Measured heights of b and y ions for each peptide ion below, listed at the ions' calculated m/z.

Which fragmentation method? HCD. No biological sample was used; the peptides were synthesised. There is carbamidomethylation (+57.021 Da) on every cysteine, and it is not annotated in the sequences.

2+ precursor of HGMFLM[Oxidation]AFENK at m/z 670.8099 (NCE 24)
147.113 34 (y1)
195.088 100 (b2)
261.156 91 (y2)
326.128 52 (b3)
367.162 10 (b6^2)
390.198 23 (y3)
402.680 7 (b7^2)
473.197 37 (b4)
508.250 8 (y8^2)
537.267 13 (y4)
586.281 30 (b5)
608.304 22 (y5)
733.316 34 (b6)
755.339 22 (y6)
804.353 28 (b7)
868.423 30 (y7)
951.422 48 (b8)
1015.492 38 (y8)
1080.464 81 (b9)
1146.532 69 (y9)
1194.507 34 (b10)
1203.554 97 (y10)

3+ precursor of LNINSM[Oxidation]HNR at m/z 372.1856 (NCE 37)
175.119 100 (y1)
213.614 10 (y3^2)
228.134 27 (b2)
289.162 39 (y2)
426.221 40 (y3)
660.288 8 (y5)

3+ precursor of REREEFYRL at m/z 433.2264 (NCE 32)
132.102 17 (y1)
221.630 36 (b3^2)
286.151 52 (b2)
288.203 18 (y2)
350.672 58 (b5^2)
424.206 54 (b6^2)
451.266 100 (y3)
505.738 66 (b7^2)
506.764 22 (y7^2)
571.285 47 (y8^2)
571.295 47 (b4)
598.335 95 (y4)
727.377 34 (y5)
856.420 22 (y6)